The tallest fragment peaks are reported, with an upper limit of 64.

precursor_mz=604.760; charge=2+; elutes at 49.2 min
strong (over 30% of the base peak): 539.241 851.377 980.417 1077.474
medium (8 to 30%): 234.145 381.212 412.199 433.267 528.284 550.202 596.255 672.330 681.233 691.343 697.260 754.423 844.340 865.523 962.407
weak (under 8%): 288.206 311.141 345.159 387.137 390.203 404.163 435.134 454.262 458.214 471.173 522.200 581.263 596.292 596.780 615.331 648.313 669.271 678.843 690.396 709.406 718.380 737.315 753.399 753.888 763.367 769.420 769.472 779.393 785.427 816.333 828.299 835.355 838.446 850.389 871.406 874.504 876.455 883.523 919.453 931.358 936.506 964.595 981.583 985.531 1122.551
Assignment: MPEC[+57.0215]YFFSK - very strong
Molecular formula: C56H77N11O15S2
Monoisotopic mass: 1207.5042 Da
Share of listed intensity explained: 53%
Bond coverage: 7 of 8
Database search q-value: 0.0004
Neutral mass: 1207.505 Da
Peak annotations: {"y2": 234.145, "internal YF": 311.141, "y3": 381.212, "internal C[+57.0215]YF": 471.173, "y4": 528.284, "y8²⁺": 539.241, "parent-NH3²⁺": 596.255, "b5": 681.233, "y5": 691.343, "internal PEC[+57.0215]YF": 697.260, "b6": 828.299, "y6": 851.377, "y7-H2O": 962.407, "y7": 980.417, "y8": 1077.474}

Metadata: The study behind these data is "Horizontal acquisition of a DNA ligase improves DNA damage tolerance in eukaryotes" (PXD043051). Species sampled: Adineta vaga. Sample details: material: whole animal soluble protein extract. Proteins were cut into peptides with trypsin. The instrument was timsTOF Pro.